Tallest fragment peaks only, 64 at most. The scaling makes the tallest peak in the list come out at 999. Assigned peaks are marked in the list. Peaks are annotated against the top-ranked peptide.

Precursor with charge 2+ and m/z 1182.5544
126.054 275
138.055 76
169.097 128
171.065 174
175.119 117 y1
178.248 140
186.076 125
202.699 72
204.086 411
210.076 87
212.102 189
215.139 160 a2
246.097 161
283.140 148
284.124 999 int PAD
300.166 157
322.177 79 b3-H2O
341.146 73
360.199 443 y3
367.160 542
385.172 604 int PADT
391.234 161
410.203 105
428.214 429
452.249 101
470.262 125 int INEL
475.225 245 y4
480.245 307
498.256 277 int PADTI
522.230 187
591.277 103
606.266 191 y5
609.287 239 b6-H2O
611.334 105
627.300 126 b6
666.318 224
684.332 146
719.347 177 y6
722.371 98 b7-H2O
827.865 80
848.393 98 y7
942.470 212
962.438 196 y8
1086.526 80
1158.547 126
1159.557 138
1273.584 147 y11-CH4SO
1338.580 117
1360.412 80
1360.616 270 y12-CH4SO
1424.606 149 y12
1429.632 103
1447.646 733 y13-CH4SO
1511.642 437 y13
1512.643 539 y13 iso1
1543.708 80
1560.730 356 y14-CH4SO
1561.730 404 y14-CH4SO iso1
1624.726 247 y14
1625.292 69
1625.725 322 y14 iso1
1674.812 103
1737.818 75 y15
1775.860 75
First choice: ELPADTIISSDM(+15.99)INELMDANR (firm)
Modified residues: oxidation on M12
Theoretical neutral mass: 2363.0985 Da
Backbone bonds with an ion: 11 of 20
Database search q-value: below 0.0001
Protein match: Cell division protein FtsA (ftsA, A0A2M8TW97)
Residues: 94-114
Protein's organism: Prevotella intermedia
Measured neutral mass: 2363.094 Da
Residues the ladder does not order: E1-T6, S10-I13, A19-N20

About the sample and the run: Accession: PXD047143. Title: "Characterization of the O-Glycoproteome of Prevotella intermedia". The sample originates from Prevotella intermedia ATCC 25611 = DSM 20706. The sample: strain: ATCC 25611. Protein cleavage by trypsin. Mass spectrometer: Orbitrap Fusion Lumos.